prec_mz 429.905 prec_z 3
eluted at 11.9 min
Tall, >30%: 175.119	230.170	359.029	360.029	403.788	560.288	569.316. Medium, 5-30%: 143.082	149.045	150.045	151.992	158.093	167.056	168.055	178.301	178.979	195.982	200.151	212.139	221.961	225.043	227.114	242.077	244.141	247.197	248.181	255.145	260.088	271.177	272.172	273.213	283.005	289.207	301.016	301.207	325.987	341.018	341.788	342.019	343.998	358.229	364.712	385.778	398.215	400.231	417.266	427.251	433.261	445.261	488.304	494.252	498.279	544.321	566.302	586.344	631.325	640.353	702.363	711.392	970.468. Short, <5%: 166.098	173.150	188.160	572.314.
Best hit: (tmt)-AGSDAAASRPR (prob. 0.99)
Mods: a TMT 6/10/11-plex tag on the N-terminus
Elemental formula: C49[13C]4H91N18[15N]O18
Theoretical neutral mass: 1286.6894 Da
Intensity explained: 49%
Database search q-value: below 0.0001
Protein: Large ribosomal subunit protein eL6 (Rpl6, P47911)
Location: 19-29
Peaks accounted for: 143.082: int. AA, 158.093: y1-NH3, 175.119: y1, 230.170: whole tag, 242.077: int. GSD-H2O, 244.141: int. SR, 255.145: y2-NH3, 260.088: int. GSD, 272.172: y2, 273.213: a1, 301.207: b1, 358.229: b2, 364.712: y7²⁺, 417.266: a3, 427.251: b3-H2O, 445.261: b3, 494.252: y10²⁺, 498.279: y4-NH3, 560.288: b4, 569.316: y5-NH3, 586.344: y5, 631.325: b5, 640.353: y6-NH3, 702.363: b6, 711.392: y7-NH3, 970.468: y10-NH3

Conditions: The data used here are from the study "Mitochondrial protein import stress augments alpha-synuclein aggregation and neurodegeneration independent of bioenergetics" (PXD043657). Taxonomy: Mus musculus. The sample: material: spinal cord, Triton X-100 insoluble fraction; extract: 0.5% Triton X-100 insoluble fraction. Cleavage enzyme: trypsin. Instrument | Orbitrap Fusion Lumos.